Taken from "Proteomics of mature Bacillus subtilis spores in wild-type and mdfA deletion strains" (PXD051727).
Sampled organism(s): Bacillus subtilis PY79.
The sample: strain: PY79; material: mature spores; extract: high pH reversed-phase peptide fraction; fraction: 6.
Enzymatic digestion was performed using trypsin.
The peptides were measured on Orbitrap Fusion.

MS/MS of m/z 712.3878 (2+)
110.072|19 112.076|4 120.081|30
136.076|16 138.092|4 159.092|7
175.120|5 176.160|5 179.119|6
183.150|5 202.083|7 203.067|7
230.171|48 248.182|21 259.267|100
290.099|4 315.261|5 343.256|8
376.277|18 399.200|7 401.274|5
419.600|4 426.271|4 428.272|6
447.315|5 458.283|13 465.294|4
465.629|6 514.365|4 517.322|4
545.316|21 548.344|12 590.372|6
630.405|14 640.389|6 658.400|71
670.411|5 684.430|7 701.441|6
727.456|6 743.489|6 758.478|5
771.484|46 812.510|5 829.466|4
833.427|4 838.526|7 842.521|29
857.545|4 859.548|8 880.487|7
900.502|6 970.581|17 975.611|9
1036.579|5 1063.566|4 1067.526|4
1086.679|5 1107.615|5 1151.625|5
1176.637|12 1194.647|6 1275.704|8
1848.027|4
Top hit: (+229.16)-IN(+0.98)SLIAQFSNS [confident, 99%]
PTMs: a TMT 6/10/11-plex tag on the N-terminus and deamidation on N2
Molecular formula: C60[13C]4H103N14[15N]O21
Theoretical neutral mass: 1422.7557 Da
Error: +3.7 ppm
Bonds covered: 7 of 10
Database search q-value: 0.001
Protein match: AB hydrolase superfamily protein YisY (yisY, O06734)
Position in protein: 258-268
Taxon: Bacillus subtilis
Observed mass: 1422.761 Da
Stretches of unproven order: F8-S11
Labelled peaks:
343.256  b1
458.283  b2
545.316  b3
658.400  b4
771.484  b5
842.521  b6
970.581  b7
202.083  y2-H2O
203.067  y2-NH3
290.099  y3-NH3
640.389  b4-H2O
315.261  a1
517.322  a3
630.405  a4
743.489  a5
426.271  int(LIAQ)
120.081  immonium F
230.171  tag ion